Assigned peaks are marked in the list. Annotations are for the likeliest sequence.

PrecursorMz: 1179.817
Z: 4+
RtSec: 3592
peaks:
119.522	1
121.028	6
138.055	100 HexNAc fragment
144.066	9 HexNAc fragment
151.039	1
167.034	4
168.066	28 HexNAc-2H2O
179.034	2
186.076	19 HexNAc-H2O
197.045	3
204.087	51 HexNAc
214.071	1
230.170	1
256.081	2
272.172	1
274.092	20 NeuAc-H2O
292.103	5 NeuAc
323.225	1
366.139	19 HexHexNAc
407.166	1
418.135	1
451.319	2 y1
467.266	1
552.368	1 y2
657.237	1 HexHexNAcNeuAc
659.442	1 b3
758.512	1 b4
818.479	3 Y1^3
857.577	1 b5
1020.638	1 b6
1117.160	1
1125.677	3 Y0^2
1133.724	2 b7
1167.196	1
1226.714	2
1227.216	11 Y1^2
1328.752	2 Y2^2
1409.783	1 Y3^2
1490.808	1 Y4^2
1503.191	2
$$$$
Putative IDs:
- [+304.2071]-LLQVVYLHSNNITK[+304.2071], glycosylated (about 2466 Da of glycan, composition uncertain) [90%]
Precursor neutral mass: 4715.239 Da

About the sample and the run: Source species: Homo sapiens. Glycoproteomic profiling of human aortic valve leaflets to study extracellular matrix and proteoglycan (hyalectan) remodeling in calcific aortic valve disease. Control valves from transplant donors were compared with noncalcified and calcified regions of diseased valves, multiplexed by TMTpro labelling with a pooled reference channel. Experimental condition: material: aortic valve leaflet; extract: guanidine HCl extract, glycopeptide enriched (HILIC-Z); multiplexed groups: control valve, noncalcified and calcified regions of diseased valve, pooled reference. Digest: trypsin. The fragmentation method was HCD, and the measurements were made on Orbitrap Ascend.